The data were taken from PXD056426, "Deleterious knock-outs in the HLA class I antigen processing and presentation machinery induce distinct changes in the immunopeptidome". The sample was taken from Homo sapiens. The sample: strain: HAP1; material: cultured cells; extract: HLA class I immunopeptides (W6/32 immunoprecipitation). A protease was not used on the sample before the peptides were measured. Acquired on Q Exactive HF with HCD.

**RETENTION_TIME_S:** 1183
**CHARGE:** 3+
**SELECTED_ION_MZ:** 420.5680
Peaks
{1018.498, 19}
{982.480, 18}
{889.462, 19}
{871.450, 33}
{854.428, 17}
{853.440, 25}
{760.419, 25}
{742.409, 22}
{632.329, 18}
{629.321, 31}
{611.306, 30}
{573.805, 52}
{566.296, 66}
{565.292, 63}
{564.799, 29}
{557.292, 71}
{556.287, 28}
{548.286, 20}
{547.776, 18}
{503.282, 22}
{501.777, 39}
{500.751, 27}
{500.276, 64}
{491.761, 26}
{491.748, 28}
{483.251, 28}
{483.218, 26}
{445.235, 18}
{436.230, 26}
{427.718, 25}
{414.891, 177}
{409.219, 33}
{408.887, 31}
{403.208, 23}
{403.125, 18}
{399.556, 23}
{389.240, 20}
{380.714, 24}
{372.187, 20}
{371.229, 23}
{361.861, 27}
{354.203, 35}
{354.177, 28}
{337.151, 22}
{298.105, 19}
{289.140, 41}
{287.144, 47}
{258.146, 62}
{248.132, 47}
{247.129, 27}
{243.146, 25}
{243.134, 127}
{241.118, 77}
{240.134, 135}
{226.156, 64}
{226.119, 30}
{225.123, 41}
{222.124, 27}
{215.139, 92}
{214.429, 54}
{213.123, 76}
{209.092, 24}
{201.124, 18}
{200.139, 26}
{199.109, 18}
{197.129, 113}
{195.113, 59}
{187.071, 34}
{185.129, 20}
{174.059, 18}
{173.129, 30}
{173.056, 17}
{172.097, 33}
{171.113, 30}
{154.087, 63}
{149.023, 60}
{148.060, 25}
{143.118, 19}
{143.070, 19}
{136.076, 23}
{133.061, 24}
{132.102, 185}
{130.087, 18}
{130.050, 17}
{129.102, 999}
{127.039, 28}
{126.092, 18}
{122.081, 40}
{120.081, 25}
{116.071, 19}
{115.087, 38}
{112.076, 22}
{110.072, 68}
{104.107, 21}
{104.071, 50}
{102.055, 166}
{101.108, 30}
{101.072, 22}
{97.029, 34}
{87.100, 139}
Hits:
  KELEKENKEL 99%
Modified residues: none
Cleavages seen: 8 of 9
From protein: Girdin (CCDC88A, Q3V6T2)
Protein positions: 884-893
Precursor neutral mass: 1258.682 Da
Interpreted peaks:
132.102	y1
389.240	y3
503.282	y4
632.329	y5
760.419	y6
380.714	y6 2+
889.462	y7
445.235	y7 2+
501.777	y8 2+
566.296	y9 2+
258.146	b2
371.229	b3
500.276	b4
871.450	b7
436.230	b7 2+
564.799	b9 2+
243.134	y2-H2O
742.409	y6-H2O
557.292	y9-H2O 2+
240.134	b2-H2O
241.118	b2-NH3
354.203	b3-NH3
853.440	b7-H2O
854.428	b7-NH3
427.718	b7-NH3 2+
491.761	b8-NH3 2+
556.287	b9-NH3 2+
101.108	a1
414.891	p-NH3 3+
354.177	internal KEN-H2O
372.187	internal KEN
102.055	Imm-E